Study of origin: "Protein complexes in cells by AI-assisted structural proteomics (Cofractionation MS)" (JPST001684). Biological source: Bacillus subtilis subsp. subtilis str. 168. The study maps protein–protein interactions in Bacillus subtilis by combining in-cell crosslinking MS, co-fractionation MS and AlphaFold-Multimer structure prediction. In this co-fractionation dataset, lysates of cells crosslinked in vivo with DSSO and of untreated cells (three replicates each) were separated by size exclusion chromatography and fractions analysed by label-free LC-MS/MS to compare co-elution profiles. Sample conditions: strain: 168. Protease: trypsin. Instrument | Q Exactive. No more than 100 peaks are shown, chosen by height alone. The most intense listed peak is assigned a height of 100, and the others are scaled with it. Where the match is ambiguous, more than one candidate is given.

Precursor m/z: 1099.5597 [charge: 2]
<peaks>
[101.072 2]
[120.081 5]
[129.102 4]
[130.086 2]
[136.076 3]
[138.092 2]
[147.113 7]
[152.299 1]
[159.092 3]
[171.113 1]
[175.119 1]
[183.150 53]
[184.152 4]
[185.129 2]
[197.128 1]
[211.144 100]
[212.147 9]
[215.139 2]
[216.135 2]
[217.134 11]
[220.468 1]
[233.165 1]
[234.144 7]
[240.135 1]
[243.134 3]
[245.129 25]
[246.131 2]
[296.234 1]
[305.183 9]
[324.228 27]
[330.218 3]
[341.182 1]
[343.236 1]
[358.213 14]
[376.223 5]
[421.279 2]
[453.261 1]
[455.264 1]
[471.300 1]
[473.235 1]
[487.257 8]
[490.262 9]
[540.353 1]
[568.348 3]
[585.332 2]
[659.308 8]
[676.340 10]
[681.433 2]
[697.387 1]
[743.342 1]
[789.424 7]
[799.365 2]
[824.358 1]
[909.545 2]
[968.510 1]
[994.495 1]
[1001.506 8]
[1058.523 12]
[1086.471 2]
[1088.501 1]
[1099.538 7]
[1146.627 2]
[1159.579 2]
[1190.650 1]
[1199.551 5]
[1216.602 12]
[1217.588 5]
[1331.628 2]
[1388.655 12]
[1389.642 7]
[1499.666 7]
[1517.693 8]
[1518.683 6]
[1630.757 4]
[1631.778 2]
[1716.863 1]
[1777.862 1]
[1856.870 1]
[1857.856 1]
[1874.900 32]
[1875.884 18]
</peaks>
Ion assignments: 120.081 imm. F; 129.102 y1-H2O+; 130.086 y1-NH3+; 147.113 y1+; 159.092 imm. W; 183.150 a2+; 184.152 a2+ isotope; 211.144 b2+; 212.147 b2+ isotope; 215.139 int IE-CO; 216.135 y2-H2O+; 217.134 int PF-CO; 234.144 y2+; 243.134 int IE; 245.129 int PF; 246.131 int PF isotope; 296.234 a3+; 305.183 y3+; 324.228 b3+; 358.213 y4-H2O+; 376.223 y4+; 421.279 b4+; 471.300 int IIPF; 473.235 y5-NH3+; 487.257 int PFIE; 490.262 y5+; 540.353 a5+; 568.348 b5+; 659.308 y6-NH3+; 676.340 y6+; 681.433 b6+; 789.424 y7+; 994.495 y19++; 1001.506 y9+; 1058.523 y10+; 1159.579 y11+; 1199.551 y12-NH3+; 1216.602 y12+; 1331.628 y13+; 1388.655 y14+; 1499.666 y15-H2O+; 1517.693 y15+; 1630.757 y16+; 1777.862 y17+; 1856.870 y18-H2O+; 1874.900 y18+
Peptide call: PIIPFIEGDGTGPDIWNAASK [99%]
Mods: none
Formula: C101H152N24O31
Calculated mass: 2197.1055 Da
Precursor mass error: -0.3 ppm
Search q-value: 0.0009
Taxon: Bacillus subtilis
Measured neutral mass: 2197.105 Da
Termini: one end was not made by the enzyme
Order not fixed by the main ion series: P1-I2, P13-D14